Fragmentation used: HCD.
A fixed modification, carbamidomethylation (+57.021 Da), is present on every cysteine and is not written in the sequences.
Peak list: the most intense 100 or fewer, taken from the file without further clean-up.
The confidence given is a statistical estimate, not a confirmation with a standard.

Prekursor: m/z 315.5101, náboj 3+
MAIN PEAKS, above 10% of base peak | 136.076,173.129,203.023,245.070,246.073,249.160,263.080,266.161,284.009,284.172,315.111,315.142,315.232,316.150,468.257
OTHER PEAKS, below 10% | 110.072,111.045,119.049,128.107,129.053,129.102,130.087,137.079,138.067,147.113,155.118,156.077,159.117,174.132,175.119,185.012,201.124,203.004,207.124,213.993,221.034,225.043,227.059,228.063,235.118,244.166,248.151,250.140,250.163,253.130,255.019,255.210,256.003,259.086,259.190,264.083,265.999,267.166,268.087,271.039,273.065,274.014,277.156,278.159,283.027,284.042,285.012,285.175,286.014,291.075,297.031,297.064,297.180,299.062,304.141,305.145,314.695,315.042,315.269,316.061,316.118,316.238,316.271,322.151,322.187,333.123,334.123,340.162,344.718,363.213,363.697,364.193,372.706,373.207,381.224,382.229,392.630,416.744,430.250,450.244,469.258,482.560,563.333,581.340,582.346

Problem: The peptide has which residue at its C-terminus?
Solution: It is lysine (K).

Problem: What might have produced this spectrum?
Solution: SIYISPHK (0.99)

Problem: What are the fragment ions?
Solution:
* 110.072 = imm(H)
* 129.102 = y1-H2O
* 130.087 = y1-NH3
* 136.076 = imm(Y)
* 137.079 = imm(Y) 13C
* 147.113 = y1
* 173.129 = a2
* 174.132 = a2 13C
* 201.124 = b2
* 266.161 = y2-H2O
* 267.166 = y2-H2O 13C
* 284.172 = y2
* 285.175 = y2 13C
* 304.141 = internal SPH-H2O
* 305.145 = internal SPH-H2O 13C
* 322.151 = internal SPH
* 363.213 = y3-H2O
* 363.697 = y6-H2O^2+
* 372.706 = y6^2+
* 373.207 = y6^2+ 13C
* 381.224 = y3
* 382.229 = y3 13C
* 450.244 = y4-H2O
* 468.257 = y4
* 469.258 = y4 13C
* 563.333 = y5-H2O
* 581.340 = y5
* 582.346 = y5 13C